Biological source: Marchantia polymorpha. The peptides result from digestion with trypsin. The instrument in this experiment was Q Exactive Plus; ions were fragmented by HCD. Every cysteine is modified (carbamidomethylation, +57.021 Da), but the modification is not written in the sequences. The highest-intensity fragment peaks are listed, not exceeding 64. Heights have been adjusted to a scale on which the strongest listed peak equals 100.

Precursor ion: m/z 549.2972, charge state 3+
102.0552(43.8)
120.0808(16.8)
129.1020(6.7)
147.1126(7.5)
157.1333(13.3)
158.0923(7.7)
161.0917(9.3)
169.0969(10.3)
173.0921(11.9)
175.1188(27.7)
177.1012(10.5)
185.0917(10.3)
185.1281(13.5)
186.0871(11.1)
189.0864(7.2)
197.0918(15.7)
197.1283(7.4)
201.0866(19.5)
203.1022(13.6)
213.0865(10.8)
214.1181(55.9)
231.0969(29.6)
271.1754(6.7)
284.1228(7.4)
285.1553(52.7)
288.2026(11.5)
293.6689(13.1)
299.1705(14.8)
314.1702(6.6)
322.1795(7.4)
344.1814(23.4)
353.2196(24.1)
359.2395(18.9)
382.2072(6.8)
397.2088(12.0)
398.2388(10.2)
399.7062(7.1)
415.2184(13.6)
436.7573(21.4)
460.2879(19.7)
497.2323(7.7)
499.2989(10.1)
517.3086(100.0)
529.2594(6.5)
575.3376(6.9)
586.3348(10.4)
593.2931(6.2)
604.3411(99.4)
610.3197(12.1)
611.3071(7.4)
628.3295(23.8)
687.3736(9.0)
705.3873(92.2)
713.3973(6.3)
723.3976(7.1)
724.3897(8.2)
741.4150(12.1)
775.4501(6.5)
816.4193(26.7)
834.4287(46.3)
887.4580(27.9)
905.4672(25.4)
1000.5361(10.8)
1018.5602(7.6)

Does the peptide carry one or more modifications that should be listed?
None to report.

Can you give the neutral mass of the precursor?
Mass (neutral) 1644.870 Da, computed as (m/z − 1.00728) × 3.

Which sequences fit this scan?
VNAITELAETSGTALR
P(correct): 99%

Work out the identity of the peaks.
102.0552 (immonium E) | 157.1333 (int AI-CO) | 158.0923 (y1-NH3) | 161.0917 (int TS-CO) | 173.0921 (int TA) | 175.1188 (y1) | 185.1281 (int AI) | 186.0871 (int NA) | 189.0864 (int TS) | 197.0918 (b2-NH3) | 201.0866 (int AE) | 203.1022 (int TE-CO) | 213.0865 (int TE-H2O) | 214.1181 (b2) | 231.0969 (int TE) | 271.1754 (y2-NH3) | 285.1553 (b3) | 288.2026 (y2) | 293.6689 (y6-H2O 2+) | 299.1705 (int NAI) | 314.1702 (int ELA) | 344.1814 (int ITE) | 359.2395 (y3) | 398.2388 (b4) | 415.2184 (int AITE) | 460.2879 (y4) | 499.2989 (y5-H2O) | 517.3086 (y5) | 586.3348 (y6-H2O) | 604.3411 (y6) | 610.3197 (b6-H2O) | 611.3071 (b6-NH3) | 628.3295 (b6) | 687.3736 (y7-H2O) | 705.3873 (y7) | 723.3976 (b7-H2O) | 724.3897 (b7-NH3) | 741.4150 (b7) | 816.4193 (y8-H2O) | 834.4287 (y8) | 887.4580 (y9-H2O) | 905.4672 (y9) | 1000.5361 (y10-H2O) | 1018.5602 (y10)

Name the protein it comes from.
glycerol-3-phosphate 1-O-acyltransferase (AXG93_2402s1280, A0A176VTE1), residues 76 to 91 (not unique: other genes encoding it, 1).

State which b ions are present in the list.
b2, b3, b4, b6 and b7.